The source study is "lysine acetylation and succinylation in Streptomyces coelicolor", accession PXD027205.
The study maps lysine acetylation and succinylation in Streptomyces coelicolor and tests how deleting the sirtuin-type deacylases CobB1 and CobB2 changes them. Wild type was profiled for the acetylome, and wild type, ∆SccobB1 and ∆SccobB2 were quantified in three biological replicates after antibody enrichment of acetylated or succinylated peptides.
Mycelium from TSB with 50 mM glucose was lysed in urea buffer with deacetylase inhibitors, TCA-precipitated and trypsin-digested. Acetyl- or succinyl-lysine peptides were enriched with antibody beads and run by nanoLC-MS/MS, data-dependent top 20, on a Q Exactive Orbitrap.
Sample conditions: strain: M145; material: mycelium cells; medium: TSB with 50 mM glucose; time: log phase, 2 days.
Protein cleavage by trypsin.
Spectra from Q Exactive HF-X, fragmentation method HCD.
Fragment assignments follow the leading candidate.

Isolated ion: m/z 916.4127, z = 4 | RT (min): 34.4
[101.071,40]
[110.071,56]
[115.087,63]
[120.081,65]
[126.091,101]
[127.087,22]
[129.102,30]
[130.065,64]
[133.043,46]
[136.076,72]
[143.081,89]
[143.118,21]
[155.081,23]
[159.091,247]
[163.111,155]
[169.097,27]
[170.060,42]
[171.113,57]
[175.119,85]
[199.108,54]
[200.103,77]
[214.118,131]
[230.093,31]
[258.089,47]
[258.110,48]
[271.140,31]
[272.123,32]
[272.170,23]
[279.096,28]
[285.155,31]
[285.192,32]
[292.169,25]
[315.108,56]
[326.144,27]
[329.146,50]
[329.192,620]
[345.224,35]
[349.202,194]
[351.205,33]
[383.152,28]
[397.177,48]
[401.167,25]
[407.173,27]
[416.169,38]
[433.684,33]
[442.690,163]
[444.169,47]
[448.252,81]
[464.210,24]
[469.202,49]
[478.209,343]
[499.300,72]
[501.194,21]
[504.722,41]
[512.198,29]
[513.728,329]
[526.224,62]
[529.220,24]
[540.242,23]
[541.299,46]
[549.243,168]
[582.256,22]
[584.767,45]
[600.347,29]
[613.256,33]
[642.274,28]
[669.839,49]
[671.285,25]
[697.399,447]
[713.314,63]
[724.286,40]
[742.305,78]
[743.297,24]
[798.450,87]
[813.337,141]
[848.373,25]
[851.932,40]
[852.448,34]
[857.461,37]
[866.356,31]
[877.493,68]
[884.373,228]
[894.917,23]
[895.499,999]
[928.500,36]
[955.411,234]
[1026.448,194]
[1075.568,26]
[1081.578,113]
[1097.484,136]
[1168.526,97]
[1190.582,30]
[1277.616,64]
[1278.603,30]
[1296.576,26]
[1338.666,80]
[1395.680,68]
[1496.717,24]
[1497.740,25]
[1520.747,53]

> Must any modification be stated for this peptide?
Yes. To be listed: carbamidomethylation on C21, carbamidomethylation on C25 and acetylation on K31.

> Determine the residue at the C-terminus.
Arginine, R.

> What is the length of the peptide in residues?
The peptide has 34 residues.

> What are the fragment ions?
immonium Q = 101.071 | immonium H = 110.071 | int AA-CO = 115.087 | immonium F = 120.081 | immonium K(ac)-NH3 = 126.091 | int GP-CO = 127.087 | immonium C(cam) = 133.043 | immonium Y = 136.076 | int AA = 143.081 | immonium K(ac) = 143.118 | int GP = 155.081 | immonium W = 159.091 | int PT-CO = 171.113 | y1 = 175.119 | int PT = 199.108 | int AQ = 200.103 | int AAA = 214.118 | int PC(cam)-CO = 230.093 | int PC(cam) = 258.089 | int QE = 258.110 | int AAQ = 271.140 | int EAA = 272.123 | int DY = 279.096 | int AAAA = 285.155 | b3 = 326.144 | int AQE = 329.146 | y3 = 329.192 | y6++ = 349.202 | b4 = 397.177 | int EGVD = 401.167 | b8++ = 407.173 | b9-H2O++ = 433.684 | b9++ = 442.690 | int PC(cam)W = 444.169 | y8++ = 448.252 | b10-H2O++ = 469.202 | b10++ = 478.209 | y4 = 499.300 | int GPC(cam)W = 501.194 | b11-H2O++ = 504.722 | b11++ = 513.728 | b5 = 526.224 | b12-H2O++ = 540.242 | y9++ = 541.299 | b12++ = 549.243 | b13++ = 584.767 | y5 = 600.347 | b6 = 613.256 | int PC(cam)WPT = 642.274 | y11++ = 669.839 | y6 = 697.399 | b15++ = 713.314 | b7-H2O = 724.286 | b7 = 742.305 | y7 = 798.450 | b8 = 813.337 | b9-H2O = 866.356 | y8-H2O = 877.493 | b9 = 884.373 | y8 = 895.499 | b10 = 955.411 | b11 = 1026.448 | y9 = 1081.578 | b12 = 1097.484 | b13 = 1168.526 | b14 = 1296.576 | y11 = 1338.666 | y12 = 1395.680 | y13 = 1496.717

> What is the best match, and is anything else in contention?
STHAESEAAAAAAQEGVDYFC(cam)TGPC(cam)WPTPTK(ac)PGR
Confidence in the match: high

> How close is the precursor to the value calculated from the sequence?
Theory gives m/z 916.4123; the error is then +0.4 ppm.

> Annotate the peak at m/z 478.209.
m/z: 478.209 | Ion: b10++ | Description: the first 10 residues (STHAESEAAA), charge 2+